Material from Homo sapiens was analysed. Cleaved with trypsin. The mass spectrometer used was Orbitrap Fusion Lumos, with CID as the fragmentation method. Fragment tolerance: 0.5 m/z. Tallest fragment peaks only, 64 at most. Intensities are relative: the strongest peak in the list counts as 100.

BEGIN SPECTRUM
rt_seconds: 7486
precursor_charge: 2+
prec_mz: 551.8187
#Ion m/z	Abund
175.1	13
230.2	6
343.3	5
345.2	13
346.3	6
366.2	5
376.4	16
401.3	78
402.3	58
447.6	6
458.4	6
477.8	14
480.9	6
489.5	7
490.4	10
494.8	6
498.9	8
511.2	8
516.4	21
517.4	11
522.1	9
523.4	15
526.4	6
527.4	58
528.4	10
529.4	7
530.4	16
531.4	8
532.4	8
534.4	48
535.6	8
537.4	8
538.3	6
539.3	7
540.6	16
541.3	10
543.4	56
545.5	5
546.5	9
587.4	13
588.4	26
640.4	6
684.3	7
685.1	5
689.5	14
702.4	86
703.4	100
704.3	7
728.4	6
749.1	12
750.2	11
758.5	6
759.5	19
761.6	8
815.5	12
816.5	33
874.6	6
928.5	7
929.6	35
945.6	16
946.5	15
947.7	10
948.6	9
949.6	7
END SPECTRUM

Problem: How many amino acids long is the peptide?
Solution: Number of residues: 7.

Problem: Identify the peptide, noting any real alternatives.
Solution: (+229.16)-DLEDLLR (99%)

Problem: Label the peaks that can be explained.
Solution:
ion	m/z
y1	175.1
y3	401.3
y4	516.4
y6	758.5
b1	345.2
b2	458.4
b3	587.4
b4	702.4
b5	815.5
b6	928.5

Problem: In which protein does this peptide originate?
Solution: Zinc finger and SCAN domain-containing protein 5A (ZSCAN5A, Q9BUG6), residues 114 to 120; number of other genes with the same peptide: 3.

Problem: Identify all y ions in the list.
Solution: y1, y3, y4 and y6.